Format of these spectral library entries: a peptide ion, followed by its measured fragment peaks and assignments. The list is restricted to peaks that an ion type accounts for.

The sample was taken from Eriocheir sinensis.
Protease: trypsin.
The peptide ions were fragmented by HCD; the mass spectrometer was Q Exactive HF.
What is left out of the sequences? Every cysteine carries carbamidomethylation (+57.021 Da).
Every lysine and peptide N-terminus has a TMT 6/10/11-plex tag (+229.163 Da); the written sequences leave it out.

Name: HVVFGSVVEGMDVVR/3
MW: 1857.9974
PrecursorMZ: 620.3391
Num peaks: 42
102.0553 6 imm. E
120.0809 51 imm. F
158.0924 6 y1-NH3+
171.1491 9 int(VV-CO)
175.1189 43 y1+
199.1442 7 int(VV)
201.1232 12 int(VE-CO)
205.0970 8 int(FG)
229.1178 11 int(VE)
230.1700 23 intact tag
233.6524 5 b2++
257.1604 7 y2-NH3+
274.1183 31 int(FGS-H2O)
274.1867 10 y2+
283.1862 18 b3++
292.1292 6 int(FGS)
304.0956 8 int(GMD)
356.7201 16 b4++
367.2286 49 b1+
373.2552 43 y3+
385.2310 25 b5++
419.7419 100 b6-H2O++
428.7465 22 b6++
466.2970 74 b2+
469.2759 15 b7-H2O++
488.2814 14 y4+
565.3657 90 b3+
676.3438 95 y6+
712.4332 17 b4+
769.4550 14 b5+
787.3739 16 y7-H2O+
805.3863 78 y7+
828.4890 7 a6+
838.4761 48 b6-H2O+
856.4871 33 b6+
904.4543 75 y8+
937.5421 7 b7-H2O+
955.5565 13 b7+
1003.5233 10 y9+
1090.5549 5 y10+
1147.5695 7 y11+
1294.6378 5 y12+
Posterior probability: 0.99

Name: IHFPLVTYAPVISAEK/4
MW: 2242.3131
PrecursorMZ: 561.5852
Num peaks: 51
102.0553 3 imm. E
120.0809 7 imm. F
136.0757 18 imm. Y
159.0764 11 int(SA)
169.0973 4 int(AP)
169.1335 23 int(PV-CO)
173.0919 2 int(AE-CO)
173.1284 3 int(VT-CO)
183.1128 5 int(VT-H2O)
183.1490 4 int(PL-CO)
197.1284 13 int(PV)
201.0870 3 int(AE)
201.1232 5 int(VT)
211.1437 4 int(PL)
230.1700 13 intact tag
237.1231 3 int(TY-CO)
244.1572 6 y2-H2O++
265.1177 3 int(TY)
288.6808 2 y3++
310.2119 3 int(PLV)
314.1940 8 b3++
336.1550 2 int(TYA)
343.2539 3 b1+
362.7205 10 b4++
376.2752 42 y1+
397.2437 2 int(PVIS)
419.2623 28 b5++
435.2246 2 int(VTYA)
468.7969 27 b6++
480.3128 16 b2+
487.3072 7 y2-H2O+
505.3179 59 y2+
510.3153 100 b7-H2O++
519.3203 25 b7++
576.3552 30 y3+
591.8467 26 b8-H2O++
599.3871 3 a3+
600.8522 18 b8++
627.3816 29 b3+
636.3705 46 b9++
645.3732 5 y4-H2O+
663.3866 59 y4+
684.8955 4 b10++
734.4323 2 b11++
776.4705 13 y5+
837.5168 7 b5+
936.5870 7 b6+
1019.6224 5 b7-H2O+
1037.6339 3 b7+
1200.7034 2 b8+
1271.7339 7 b9+
Posterior probability: 0.99